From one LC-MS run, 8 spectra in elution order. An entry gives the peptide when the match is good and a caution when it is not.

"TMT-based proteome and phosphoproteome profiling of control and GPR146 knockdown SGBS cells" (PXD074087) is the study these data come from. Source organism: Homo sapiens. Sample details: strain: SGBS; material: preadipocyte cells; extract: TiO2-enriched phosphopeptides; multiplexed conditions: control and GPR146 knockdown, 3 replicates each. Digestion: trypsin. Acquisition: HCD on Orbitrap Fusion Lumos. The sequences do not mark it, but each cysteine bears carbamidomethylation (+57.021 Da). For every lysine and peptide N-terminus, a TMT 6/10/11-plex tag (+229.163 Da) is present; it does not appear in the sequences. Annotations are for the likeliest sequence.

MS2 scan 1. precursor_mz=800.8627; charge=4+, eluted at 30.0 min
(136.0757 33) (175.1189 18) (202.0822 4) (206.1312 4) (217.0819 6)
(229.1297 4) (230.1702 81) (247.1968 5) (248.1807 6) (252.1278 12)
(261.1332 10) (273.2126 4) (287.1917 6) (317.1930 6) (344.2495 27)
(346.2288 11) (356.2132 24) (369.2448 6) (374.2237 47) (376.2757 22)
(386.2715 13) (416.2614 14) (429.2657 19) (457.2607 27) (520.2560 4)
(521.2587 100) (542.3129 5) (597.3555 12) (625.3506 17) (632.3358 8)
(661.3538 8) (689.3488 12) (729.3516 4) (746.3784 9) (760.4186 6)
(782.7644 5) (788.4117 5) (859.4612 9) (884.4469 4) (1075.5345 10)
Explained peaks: 136.0757 is imm(Y), 175.1189 is y1, 202.0822 is internal-NS, 217.0819 is internal-SE, 229.1297 is y2-NH3, 230.1702 is whole tag, 287.1917 is b1, 317.1930 is y3, 346.2288 is a2, 356.2132 is b2-H2O, 374.2237 is b2, 416.2614 is y4, 457.2607 is b3-CH4SO, 521.2587 is b3, 625.3506 is b5-CH4SO, 632.3358 is y6, 661.3538 is a5, 689.3488 is b5, 729.3516 is y7-NH3, 746.3784 is y7, 788.4117 is b6-CH4SO, 859.4612 is y8, 1075.5345 is y10
Likeliest peptide: GSM[+15.9949]PAYS[+79.9663]GNNM[+15.9949]DKSDSELNSEVAAR
Reliability: 40%
Competing matches: GSM[+15.9949]PAYSGNNM[+15.9949]DKS[+79.9663]DSELNSEVAAR (25%); GSM[+15.9949]PAY[+79.9663]SGNNM[+15.9949]DKSDSELNSEVAAR (20%)
The site of the modification is ambiguous.

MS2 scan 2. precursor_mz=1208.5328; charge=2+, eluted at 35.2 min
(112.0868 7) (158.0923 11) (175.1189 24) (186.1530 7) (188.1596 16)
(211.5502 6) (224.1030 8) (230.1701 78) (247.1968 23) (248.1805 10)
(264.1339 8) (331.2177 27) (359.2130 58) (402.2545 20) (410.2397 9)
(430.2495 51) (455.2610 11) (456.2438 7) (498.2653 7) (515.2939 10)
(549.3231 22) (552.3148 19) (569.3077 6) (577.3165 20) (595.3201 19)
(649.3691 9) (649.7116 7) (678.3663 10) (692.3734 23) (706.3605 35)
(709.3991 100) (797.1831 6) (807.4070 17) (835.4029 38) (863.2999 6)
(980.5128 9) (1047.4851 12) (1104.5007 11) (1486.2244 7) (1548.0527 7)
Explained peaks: 112.0868 is imm(R-NH3), 158.0923 is y1-NH3, 175.1189 is y1, 230.1701 is whole tag, 331.2177 is a1, 359.2130 is b1, 402.2545 is a2, 430.2495 is b2, 498.2653 is y5-NH3, 515.2939 is y5, 549.3231 is a3, 577.3165 is b3, 595.3201 is y6-NH3, 678.3663 is a4, 692.3734 is y7-NH3, 706.3605 is b4, 709.3991 is y7, 807.4070 is a5, 835.4029 is b5, 980.5128 is y10, 1047.4851 is b7-CH4SO, 1104.5007 is b8-CH4SO
Likeliest peptide: EAFEEM[+15.9949]EGTS[+79.9663]PSSPPPSGVR
Reliability: 70%
Competing matches: EAFEEM[+15.9949]EGT[+79.9663]SPSSPPPSGVR (15%); EAFEEM[+15.9949]EGTSPSS[+79.9663]PPPSGVR (5%)
The site of the modification is ambiguous.

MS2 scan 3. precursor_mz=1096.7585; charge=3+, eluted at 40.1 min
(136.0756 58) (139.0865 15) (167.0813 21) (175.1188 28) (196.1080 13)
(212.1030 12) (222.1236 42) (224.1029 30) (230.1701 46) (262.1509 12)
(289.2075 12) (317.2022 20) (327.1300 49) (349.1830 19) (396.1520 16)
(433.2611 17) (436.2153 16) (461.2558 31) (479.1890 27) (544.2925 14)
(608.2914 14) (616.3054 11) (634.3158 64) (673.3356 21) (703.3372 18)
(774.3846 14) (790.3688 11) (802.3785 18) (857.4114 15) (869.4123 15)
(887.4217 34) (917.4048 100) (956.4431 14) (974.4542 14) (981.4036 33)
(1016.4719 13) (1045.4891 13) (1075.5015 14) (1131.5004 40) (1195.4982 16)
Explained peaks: 136.0756 is imm(Y), 175.1188 is y1, 212.1030 is internal-PGG, 230.1701 is whole tag, 262.1509 is y2, 289.2075 is a1, 317.2022 is b1, 327.1300 is internal-PGGD, 349.1830 is y3, 433.2611 is a3, 436.2153 is y4, 461.2558 is b3, 544.2925 is b4-CH4SO, 608.2914 is b4, 616.3054 is y6-H2O, 634.3158 is y6, 673.3356 is b5-CH4SO, 703.3372 is y7-H3PO4, 790.3688 is y8-H3PO4, 802.3785 is b6-CH4SO, 887.4217 is y9-H3PO4, 917.4048 is b7-CH4SO, 974.4542 is y10-H3PO4, 981.4036 is b7, 1016.4719 is b8-CH4SO, 1075.5015 is y11-H3PO4, 1131.5004 is b9-CH4SO, 1195.4982 is b9
Likeliest peptide: SGSM[+15.9949]EEDVDTS[+79.9663]PGGDYYTSPSS[+79.9663]PTSSSR
Reliability: 65%
Competing matches: SGSM[+15.9949]EEDVDT[+79.9663]SPGGDYYTSPSS[+79.9663]PTSSSR (15%); SGSM[+15.9949]EEDVDTSPGGDY[+79.9663]YTSPSS[+79.9663]PTSSSR (10%); SGSM[+15.9949]EEDVDTSPGGDYY[+79.9663]TSPSS[+79.9663]PTSSSR (5%)
The site of the modification is ambiguous.

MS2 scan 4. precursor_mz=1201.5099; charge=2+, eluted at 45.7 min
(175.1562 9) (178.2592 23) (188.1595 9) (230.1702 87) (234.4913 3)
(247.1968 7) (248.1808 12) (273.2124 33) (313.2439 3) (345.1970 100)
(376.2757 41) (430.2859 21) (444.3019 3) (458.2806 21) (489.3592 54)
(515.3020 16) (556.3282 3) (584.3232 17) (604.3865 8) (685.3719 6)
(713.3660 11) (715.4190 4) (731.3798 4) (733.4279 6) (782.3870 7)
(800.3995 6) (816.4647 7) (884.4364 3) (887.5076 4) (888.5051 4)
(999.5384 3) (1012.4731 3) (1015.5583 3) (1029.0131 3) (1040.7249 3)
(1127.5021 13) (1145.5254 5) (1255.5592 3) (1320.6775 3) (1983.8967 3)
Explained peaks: 230.1702 is whole tag, 345.1970 is b1, 376.2757 is y1, 430.2859 is a2, 458.2806 is b2, 489.3592 is y2, 515.3020 is b3, 584.3232 is b4-H2O, 604.3865 is y3, 713.3660 is b5-H2O, 715.4190 is y4-H2O, 731.3798 is b5, 733.4279 is y4, 800.3995 is b6-H3PO4, 816.4647 is y5-CH4SO, 887.5076 is y6-CH4SO, 888.5051 is y6-CH4SO isotope, 1015.5583 is y7-CH4SO
Likeliest peptide: DIGSES[+79.9663]T[+79.9663]EDQAM[+15.9949]EDIK
Reliability: 85%
Competing matches: DIGS[+79.9663]EST[+79.9663]EDQAM[+15.9949]EDIK (15%)
The site of the modification is ambiguous.
Error: +0.1 ppm

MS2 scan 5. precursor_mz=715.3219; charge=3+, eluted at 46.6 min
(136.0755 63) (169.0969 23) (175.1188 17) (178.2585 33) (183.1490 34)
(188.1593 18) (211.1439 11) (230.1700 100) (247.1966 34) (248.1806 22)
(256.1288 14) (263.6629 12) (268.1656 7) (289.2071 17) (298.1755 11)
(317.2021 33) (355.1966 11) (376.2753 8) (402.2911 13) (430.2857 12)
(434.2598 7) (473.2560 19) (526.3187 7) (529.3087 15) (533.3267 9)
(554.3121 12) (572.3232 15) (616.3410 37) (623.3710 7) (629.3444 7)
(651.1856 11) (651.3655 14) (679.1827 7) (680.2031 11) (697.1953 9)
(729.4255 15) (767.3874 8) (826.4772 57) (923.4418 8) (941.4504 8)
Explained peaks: 136.0755 is imm(Y), 175.1188 is y1, 230.1700 is whole tag, 256.1288 is internal-SPA, 268.1656 is internal-PAV, 289.2071 is a1, 298.1755 is internal-PIS, 317.2021 is b1, 355.1966 is internal-SPAV, 473.2560 is b3-H3PO4, 529.3087 is y5, 572.3232 is b4-H3PO4, 616.3410 is y6, 629.3444 is b5-H3PO4, 729.4255 is y7, 826.4772 is y8
Likeliest peptide: SSS[+79.9663]VGS[+79.9663]SSSYPISPAVSR
Reliability: 15%
Competing matches: SSS[+79.9663]VGSS[+79.9663]SSYPISPAVSR (15%); SSS[+79.9663]VGSSS[+79.9663]SYPISPAVSR (10%); SS[+79.9663]SVGS[+79.9663]SSSYPISPAVSR (10%)
The site of the modification is ambiguous.

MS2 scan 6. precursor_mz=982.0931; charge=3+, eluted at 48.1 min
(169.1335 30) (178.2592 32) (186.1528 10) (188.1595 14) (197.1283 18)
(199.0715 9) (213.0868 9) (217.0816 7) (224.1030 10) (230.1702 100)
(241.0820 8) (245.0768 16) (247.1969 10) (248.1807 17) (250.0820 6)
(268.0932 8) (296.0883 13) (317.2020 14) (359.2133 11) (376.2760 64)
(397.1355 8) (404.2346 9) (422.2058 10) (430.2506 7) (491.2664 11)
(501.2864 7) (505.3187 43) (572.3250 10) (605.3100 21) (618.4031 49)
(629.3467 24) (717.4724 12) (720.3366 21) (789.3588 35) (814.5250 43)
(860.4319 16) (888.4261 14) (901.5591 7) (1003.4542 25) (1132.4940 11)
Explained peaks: 169.1335 is internal-PV-CO, 197.1283 is internal-PV, 199.0715 is internal-DT-H2O, 217.0816 is internal-DT, 230.1702 is whole tag, 245.0768 is internal-DE, 317.2020 is b1, 376.2760 is y1, 404.2346 is b2, 491.2664 is b3, 505.3187 is y2, 605.3100 is b4, 618.4031 is y3, 717.4724 is y4, 720.3366 is b5, 789.3588 is b6-H3PO4, 814.5250 is y5, 888.4261 is b7-H3PO4, 901.5591 is y6, 1003.4542 is b8-H3PO4, 1132.4940 is b9-H3PO4
Likeliest peptide: SSSNDS[+79.9663]VDEETAES[+79.9663]DTSPVLEK
Reliability: 45%
Competing matches: SSSNDS[+79.9663]VDEET[+79.9663]AESDTSPVLEK (25%); SSSNDS[+79.9663]VDEETAESDT[+79.9663]SPVLEK (20%); SSSNDS[+79.9663]VDEETAESDTS[+79.9663]PVLEK (5%)
The site of the modification is ambiguous.

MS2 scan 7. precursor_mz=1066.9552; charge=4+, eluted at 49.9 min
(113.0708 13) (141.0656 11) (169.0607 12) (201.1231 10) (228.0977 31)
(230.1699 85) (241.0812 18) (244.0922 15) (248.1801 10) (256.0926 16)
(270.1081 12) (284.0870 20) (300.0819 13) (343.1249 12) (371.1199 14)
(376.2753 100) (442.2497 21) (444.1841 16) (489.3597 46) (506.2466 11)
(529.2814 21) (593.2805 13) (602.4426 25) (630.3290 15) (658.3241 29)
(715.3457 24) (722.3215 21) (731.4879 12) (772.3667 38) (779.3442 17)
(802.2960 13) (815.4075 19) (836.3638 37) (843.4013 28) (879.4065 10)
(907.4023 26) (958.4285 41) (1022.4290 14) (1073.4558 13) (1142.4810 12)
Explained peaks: 230.1699 is whole tag, 244.0922 is internal-EGG, 376.2753 is y1, 442.2497 is b2-CH4SO, 444.1841 is internal-DRGD, 489.3597 is y2, 506.2466 is b2, 529.2814 is b3-CH4SO, 593.2805 is b3, 602.4426 is y3, 658.3241 is b4-CH4SO, 715.3457 is b5-CH4SO, 722.3215 is b4, 731.4879 is y4, 772.3667 is b6-CH4SO, 779.3442 is b5, 836.3638 is b6, 843.4013 is b7-CH4SO, 879.4065 is a7, 907.4023 is b7, 958.4285 is b8-CH4SO, 1022.4290 is b8, 1073.4558 is b9-CH4SO
Likeliest peptide: M[+15.9949]ESEGGADDS[+79.9663]AEEGDLLDDDDNEDRGDDQLELIK
Reliability: 90%
Error: -3.2 ppm

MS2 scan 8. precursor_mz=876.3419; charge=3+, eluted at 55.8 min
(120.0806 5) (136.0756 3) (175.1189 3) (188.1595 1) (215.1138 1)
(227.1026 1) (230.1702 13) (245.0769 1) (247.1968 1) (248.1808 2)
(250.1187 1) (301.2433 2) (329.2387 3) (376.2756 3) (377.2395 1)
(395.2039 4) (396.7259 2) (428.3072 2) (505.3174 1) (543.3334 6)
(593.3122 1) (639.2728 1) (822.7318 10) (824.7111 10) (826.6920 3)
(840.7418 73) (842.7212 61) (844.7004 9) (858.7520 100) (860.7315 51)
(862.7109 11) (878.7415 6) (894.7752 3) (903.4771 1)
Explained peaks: 120.0806 is imm(F), 136.0756 is imm(Y), 175.1189 is y1, 215.1138 is y2-NH3, 230.1702 is whole tag, 301.2433 is a1, 329.2387 is b1, 395.2039 is y3, 428.3072 is b2, 543.3334 is b3, 639.2728 is y5, 903.4771 is b6-H3PO4
Likeliest peptide: VVDYS[+79.9663]QFQES[+79.9663]DDADEDYGR
Reliability: 70%
Competing matches: VVDY[+79.9663]SQFQES[+79.9663]DDADEDYGR (10%); VVDY[+79.9663]S[+79.9663]QFQESDDADEDYGR (5%)
The site of the modification is ambiguous.